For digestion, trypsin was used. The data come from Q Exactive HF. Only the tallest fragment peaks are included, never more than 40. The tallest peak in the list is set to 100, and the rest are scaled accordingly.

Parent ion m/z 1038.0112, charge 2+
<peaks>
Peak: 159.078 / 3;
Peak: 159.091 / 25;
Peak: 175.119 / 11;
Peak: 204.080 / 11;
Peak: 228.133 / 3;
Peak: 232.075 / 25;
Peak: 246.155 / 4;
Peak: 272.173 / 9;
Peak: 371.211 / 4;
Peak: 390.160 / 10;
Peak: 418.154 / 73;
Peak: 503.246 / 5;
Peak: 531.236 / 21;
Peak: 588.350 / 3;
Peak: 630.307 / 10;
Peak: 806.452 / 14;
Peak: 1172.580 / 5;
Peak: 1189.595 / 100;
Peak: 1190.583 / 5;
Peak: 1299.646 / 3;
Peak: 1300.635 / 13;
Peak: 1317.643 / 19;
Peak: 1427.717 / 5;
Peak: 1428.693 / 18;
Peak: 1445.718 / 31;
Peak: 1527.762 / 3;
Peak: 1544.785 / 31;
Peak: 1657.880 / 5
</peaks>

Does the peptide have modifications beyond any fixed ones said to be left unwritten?
Yes. To be listed: carbamidomethylation on C1.

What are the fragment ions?
y1 = 175.119 | y2 = 246.155 | y5 = 588.350 | y7 = 806.452 | y11 = 1189.595 | y12 = 1317.643 | y13 = 1445.718 | y14 = 1544.785 | y15 = 1657.880 | b2 = 232.075 | b3 = 418.154 | b4 = 531.236 | b5 = 630.307 | y11-NH3 = 1172.580 | y12-H2O = 1299.646 | y12-NH3 = 1300.635 | y13-H2O = 1427.717 | y13-NH3 = 1428.693 | y14-NH3 = 1527.762 | a2 = 204.080 | a3 = 390.160 | a4 = 503.246 | internal VQ = 228.133 | internal AWI = 371.211 | imm W = 159.091

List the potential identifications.
C(+57.02)AWIVQQPNGDFAQTIAR
Probability: 0.99
Competing matches: n/a

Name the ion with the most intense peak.
m/z 1189.595 is assigned as y11, that is, the last 11 residues (PNGDFAQTIAR), charge 1+.

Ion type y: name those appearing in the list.
y1, y2, y5, y7, y11, y12, y13, y14 and y15.

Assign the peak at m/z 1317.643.
m/z 1317.643 is y12: the last 12 residues (QPNGDFAQTIAR), charge 1+.

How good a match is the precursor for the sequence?
From the calculated m/z, 1038.0100, an error of +1.2 ppm follows.